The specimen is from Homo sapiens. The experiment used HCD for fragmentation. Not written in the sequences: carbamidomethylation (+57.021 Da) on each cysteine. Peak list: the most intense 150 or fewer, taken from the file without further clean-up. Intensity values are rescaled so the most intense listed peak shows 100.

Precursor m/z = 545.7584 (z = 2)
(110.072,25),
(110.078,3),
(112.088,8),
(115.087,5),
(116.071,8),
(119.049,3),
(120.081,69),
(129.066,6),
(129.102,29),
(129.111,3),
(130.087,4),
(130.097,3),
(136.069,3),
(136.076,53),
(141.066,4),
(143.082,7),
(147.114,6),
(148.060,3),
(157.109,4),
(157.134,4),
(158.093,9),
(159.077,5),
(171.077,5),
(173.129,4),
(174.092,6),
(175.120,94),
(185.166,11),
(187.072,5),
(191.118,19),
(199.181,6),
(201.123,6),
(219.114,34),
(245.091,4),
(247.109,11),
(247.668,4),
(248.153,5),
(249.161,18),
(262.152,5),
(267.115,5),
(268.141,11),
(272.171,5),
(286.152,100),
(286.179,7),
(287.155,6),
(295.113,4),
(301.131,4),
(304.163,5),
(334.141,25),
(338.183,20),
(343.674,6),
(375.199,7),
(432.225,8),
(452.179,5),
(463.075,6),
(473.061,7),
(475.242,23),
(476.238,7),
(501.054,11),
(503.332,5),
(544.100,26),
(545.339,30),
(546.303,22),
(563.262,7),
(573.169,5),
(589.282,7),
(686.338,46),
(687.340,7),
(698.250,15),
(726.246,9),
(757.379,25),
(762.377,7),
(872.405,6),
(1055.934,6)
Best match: FADAPNHYR
Confidence: 99%
Other possibilities: none found
Modified residues: none
Chemical formula: C49H67N15O14
Monoisotopic mass: 1089.4992 Da
Precursor mass error: +2.8 ppm
Explained intensity: 50%
Cleavages seen: 7 of 8
Protein's organism: Homo sapiens
Fragment annotation:
ion	m/z
y1	175.12
imm F	120.08
imm Y	136.08
y5	686.34
b2	219.11
imm H	110.07
b3	334.14
y6	757.38
y3	475.24
y2	338.18
a2	191.12
y1-NH3	158.09
imm R-NH3	112.09
y4	589.28
y5 isotope	687.34
y5++	343.67
y7	872.41
internal AD-CO	159.08
internal AD	187.07
internal HY	301.13
y1-H2O	157.11